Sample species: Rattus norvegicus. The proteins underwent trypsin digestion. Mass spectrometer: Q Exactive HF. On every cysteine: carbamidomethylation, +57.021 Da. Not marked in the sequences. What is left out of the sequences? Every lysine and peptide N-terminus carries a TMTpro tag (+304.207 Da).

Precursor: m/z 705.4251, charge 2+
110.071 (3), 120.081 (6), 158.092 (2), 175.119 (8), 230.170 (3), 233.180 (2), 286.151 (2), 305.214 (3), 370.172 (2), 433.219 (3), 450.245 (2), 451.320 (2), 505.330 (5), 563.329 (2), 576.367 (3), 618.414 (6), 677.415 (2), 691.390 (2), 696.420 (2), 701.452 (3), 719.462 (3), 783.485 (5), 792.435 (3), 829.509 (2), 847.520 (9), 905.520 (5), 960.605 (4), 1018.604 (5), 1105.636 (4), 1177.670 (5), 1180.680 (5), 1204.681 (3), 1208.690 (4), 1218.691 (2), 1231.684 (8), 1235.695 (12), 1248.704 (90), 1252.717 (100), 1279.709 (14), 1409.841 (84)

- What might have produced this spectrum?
  - SILTQIFGAR: confident

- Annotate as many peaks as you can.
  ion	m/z
y1	175.12
y4	450.25
y5	563.33
y6	691.39
y7	792.44
y8	905.52
y9	1018.60
b2	505.33
b3	618.41
b4	719.46
b5	847.52
b6	960.61
y1-NH3	158.09
y3-NH3	286.15
y4-NH3	433.22
b4-H2O	701.45
b5-H2O	829.51
precursor-H2O++	696.42
precursor	1409.84
imm(F)	120.08
whole tag	305.21

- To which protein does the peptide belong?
  Kinase D-interacting substrate of 220 kDa (Kidins220, Q9EQG6), residues 417 to 426.

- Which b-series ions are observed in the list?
  b2, b3, b4, b5 and b6.